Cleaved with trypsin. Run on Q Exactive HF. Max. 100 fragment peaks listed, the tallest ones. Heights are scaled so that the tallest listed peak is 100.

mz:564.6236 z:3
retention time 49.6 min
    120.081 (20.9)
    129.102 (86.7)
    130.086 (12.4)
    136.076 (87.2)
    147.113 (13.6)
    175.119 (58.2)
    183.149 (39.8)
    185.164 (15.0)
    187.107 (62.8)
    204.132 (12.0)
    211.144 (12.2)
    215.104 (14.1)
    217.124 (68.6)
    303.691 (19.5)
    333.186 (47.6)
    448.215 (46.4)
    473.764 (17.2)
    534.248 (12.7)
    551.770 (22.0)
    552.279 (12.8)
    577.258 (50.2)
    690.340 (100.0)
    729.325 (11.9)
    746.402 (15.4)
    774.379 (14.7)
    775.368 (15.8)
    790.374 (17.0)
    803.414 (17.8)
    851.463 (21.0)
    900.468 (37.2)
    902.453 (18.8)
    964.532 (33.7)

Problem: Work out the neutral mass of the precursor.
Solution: The value is 1690.849 Da, the product of (m/z − 1.00728) and 3.

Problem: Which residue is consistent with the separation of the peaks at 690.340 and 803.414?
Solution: The distance between the peaks is 113.074, which fits the residue mass of leucine or isoleucine (L/I), 113.084.

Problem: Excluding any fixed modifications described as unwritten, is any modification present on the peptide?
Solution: Yes. Mods: deamidation on N12.

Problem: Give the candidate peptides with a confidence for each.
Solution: QTDKGYVPILEN(+0.98)GTR (0.99)

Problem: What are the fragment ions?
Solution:
136.076: Imm-Y
175.119: y1
183.149: int(PI-CO)
211.144: int(PI)
333.186: y3
448.215: y4
577.258: y5
690.340: y6
774.379: b7-H2O
775.368: b7-NH3
803.414: y7
900.468: y8

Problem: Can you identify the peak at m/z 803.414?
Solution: The ion at m/z 803.414 is y7, corresponding to the last 7 residues (ILENGTR), charge 1+.

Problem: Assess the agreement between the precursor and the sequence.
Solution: Since the calculated m/z is 564.6248, the error works out to -2.2 ppm.

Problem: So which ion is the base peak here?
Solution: m/z 690.340 is due to y6, that is, the last 6 residues (LENGTR), charge 1+.

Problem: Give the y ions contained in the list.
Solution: y1, y3, y4, y5, y6, y7 and y8.